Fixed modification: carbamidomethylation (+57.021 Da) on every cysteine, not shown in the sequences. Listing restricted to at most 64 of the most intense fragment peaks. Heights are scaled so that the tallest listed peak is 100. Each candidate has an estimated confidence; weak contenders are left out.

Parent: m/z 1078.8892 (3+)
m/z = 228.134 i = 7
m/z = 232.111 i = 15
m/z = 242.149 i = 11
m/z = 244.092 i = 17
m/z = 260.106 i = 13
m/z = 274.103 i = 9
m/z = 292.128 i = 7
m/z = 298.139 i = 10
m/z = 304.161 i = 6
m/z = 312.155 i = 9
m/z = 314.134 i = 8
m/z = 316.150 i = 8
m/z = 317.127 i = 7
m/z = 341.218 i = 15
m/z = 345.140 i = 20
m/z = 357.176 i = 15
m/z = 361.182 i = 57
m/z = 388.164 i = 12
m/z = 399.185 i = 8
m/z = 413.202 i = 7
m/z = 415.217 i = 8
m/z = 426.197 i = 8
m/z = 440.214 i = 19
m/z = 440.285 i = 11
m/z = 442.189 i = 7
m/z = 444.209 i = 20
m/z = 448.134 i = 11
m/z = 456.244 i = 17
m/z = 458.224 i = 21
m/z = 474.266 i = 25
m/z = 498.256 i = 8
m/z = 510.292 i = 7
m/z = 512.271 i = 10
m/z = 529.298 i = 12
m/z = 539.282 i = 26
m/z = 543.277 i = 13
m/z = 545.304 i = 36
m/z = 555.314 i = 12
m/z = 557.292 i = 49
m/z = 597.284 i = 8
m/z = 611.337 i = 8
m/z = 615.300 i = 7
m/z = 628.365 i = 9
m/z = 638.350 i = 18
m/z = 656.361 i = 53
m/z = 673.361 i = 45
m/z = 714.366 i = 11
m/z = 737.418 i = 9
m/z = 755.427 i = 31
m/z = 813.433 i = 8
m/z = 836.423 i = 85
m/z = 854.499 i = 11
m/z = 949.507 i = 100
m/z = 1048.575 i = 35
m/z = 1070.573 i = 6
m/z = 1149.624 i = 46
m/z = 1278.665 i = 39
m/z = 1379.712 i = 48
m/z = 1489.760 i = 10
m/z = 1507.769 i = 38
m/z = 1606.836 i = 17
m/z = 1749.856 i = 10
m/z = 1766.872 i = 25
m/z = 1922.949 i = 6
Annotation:
228.134 internal VQ
232.111 internal VC-CO
242.149 internal GAL
244.092 internal DGA
260.106 internal VC
274.103 internal TDG
292.128 internal YQ
298.139 b3-H2O
304.161 y2
316.150 b3
317.127 internal GVC
341.218 internal GALV
345.140 internal TDGA
357.176 internal DGAL
361.182 y3
388.164 internal CVQ
415.217 internal VVDT
426.197 b5-H2O
444.209 b5
458.224 internal VQTE
474.266 y4
529.298 a6
539.282 b6-H2O
545.304 y5
557.292 b6
628.365 a7
638.350 b7-H2O
656.361 b7
673.361 y6
737.418 b8-H2O
755.427 b8
836.423 y7
854.499 b9
949.507 y8
1048.575 y9
1070.573 b11
1149.624 y10
1278.665 y11
1379.712 y12
1489.760 y13-H2O
1507.769 y13
1606.836 y14
1749.856 y15-NH3
1766.872 y15
1922.949 y17
Best hit: VTDGALVVVDTIEGVCVQTETVLYQALGER
Confidence: very high, 99%
Modifications: only the fixed ones
Elemental formula: C140H232N36O49S
Monoisotopic mass: 3233.6490 Da
Bonds covered: 22 of 29
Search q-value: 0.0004
Protein match: Elongation factor 2 (PF3D7_1451100, Q8IKW5)
Protein positions: 115-144
Order not shown by the fragments: V1-D3, G4-A5, D10-T11, I12-E13, G14-V15, E29-R30

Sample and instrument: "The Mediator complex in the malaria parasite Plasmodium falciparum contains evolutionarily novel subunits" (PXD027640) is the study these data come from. Source organism: Plasmodium falciparum 3D7. The sample: strain: 3D7; genotype: PfMed31 HA-tagged; treatment: bait: PfMed31-HA. Proteolysis: trypsin. Mass spectrometer used: Q Exactive.